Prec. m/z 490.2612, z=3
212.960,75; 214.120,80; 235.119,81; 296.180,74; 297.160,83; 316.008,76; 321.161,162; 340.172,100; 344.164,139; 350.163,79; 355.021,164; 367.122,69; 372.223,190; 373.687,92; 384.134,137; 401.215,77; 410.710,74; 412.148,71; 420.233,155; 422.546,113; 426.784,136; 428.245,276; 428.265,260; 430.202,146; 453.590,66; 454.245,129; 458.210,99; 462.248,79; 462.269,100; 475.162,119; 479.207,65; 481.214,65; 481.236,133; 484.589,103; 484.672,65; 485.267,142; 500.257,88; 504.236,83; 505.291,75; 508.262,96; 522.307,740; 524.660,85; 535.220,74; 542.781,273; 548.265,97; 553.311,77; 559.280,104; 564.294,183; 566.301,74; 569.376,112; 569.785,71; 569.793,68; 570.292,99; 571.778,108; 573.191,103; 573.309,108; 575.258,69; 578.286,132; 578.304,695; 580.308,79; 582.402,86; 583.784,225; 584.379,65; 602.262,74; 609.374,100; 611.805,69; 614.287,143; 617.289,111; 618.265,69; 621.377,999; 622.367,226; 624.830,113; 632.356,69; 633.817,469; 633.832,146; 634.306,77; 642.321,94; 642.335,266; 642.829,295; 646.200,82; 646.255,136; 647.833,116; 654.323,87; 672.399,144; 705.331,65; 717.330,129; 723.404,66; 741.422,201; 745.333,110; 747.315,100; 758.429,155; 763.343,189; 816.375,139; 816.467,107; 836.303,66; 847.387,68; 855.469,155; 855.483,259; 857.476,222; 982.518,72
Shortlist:
- GKQADNPHVALYR 0.99
Elemental formula: C64H101N21O19
Calculated mass: 1467.7583 Da
Mass error: +2.4 ppm
Backbone bonds with an ion: 10 of 12
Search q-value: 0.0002
Protein match: Hypoxia up-regulated protein 1 (Hyou1, Q9JKR6)
Species: Mus musculus
Stretches of unproven order: G1-K2, A10-L11
Fragment assignments:
b3-17: 297.160
y2-17: 321.161
y7^2: 428.245
parent-17^3: 484.589
y8^2: 485.267
y4: 522.307
y9^2: 542.781
b11^2: 566.301
y10-17^2: 569.785
y10-17^2 M+1: 570.292
y10^2: 578.304
b6: 614.287
y5: 621.377
y11-17^2: 633.817
y11^2: 642.335
b12^2: 647.833
y6: 758.429
y7: 855.483

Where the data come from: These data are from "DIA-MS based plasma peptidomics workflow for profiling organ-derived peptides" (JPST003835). The sample under study is from Mus musculus. Protease treatment was omitted before the peptides were measured. Tandem mass spectra were obtained on timsTOF HT.